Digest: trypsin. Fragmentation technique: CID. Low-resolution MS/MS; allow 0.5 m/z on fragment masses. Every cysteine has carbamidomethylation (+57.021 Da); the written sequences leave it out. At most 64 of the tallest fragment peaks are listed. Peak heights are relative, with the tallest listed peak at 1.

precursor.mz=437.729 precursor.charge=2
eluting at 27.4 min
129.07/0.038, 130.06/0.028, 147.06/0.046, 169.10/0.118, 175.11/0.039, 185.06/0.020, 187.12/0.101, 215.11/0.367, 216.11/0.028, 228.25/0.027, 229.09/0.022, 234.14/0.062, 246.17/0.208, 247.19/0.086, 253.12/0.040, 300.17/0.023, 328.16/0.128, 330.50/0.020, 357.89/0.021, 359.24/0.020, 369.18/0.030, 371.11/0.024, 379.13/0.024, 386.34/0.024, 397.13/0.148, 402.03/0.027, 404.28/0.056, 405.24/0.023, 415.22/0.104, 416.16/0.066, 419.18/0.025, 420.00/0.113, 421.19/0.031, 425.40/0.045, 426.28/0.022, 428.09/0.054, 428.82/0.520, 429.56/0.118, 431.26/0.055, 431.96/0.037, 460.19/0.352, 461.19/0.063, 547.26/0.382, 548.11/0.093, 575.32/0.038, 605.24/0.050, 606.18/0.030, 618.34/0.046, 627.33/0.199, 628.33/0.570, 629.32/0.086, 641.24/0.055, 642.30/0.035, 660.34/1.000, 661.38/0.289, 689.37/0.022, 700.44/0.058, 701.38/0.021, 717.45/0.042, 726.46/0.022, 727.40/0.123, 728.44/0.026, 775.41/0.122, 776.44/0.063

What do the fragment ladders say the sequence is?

The uncharged mass of the precursor at m/z 437.729 (2+) is 873.443 Da.

y series read C-terminus first; origin at water plus a proton (19.018):
y1 147.06: +128.04 = K/Q
y2 234.14: +87.08 = S
y4 460.19: +226.05 = possibly E + P, or L/I + L/I
y5 547.26: +87.07 = S
y6 660.34: +113.08 = L/I
y7 775.41: +115.07 = D
Intact peptide (MH+) less the final y ion: 99.04 = V

b series (read from the N-terminus; start 1.007, a proton):
b2 215.11: +214.10 = possibly D + V, or L/I + T
b3 328.16: +113.05 = L/I
b4 415.22: +87.06 = S
b6 641.24: +226.02 = possibly E + P, or L/I + L/I
From the last b ion to the whole peptide (MH+ - H2O): 215.20 = possibly K/Q + S, or N + T

Partial sequence: VDLS[gap 226.02]S(K/Q). L is written for L/I.

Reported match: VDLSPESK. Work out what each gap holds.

226.02 = PE (calculated 226.095)
Its calculated mass is 873.444 Da, and the precursor gives 873.443.

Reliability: secure, 99%
Marked peaks: y6 (660.34) | precursor-H2O^2 (428.82) | y5 (547.26) | b2 (215.11) | y4 (460.19) | y6 M+1 (661.38) | b4-H2O (397.13) | b3 (328.16) | y7 (775.41) | b4 (415.22) | a2 (187.12) | y5 M+1 (548.11) | y7 M+1 (776.44) | y4 M+1 (461.19) | y2 (234.14) | b6 (641.24) | y1 (147.06) | y1-H2O (129.07) | a3 (300.17)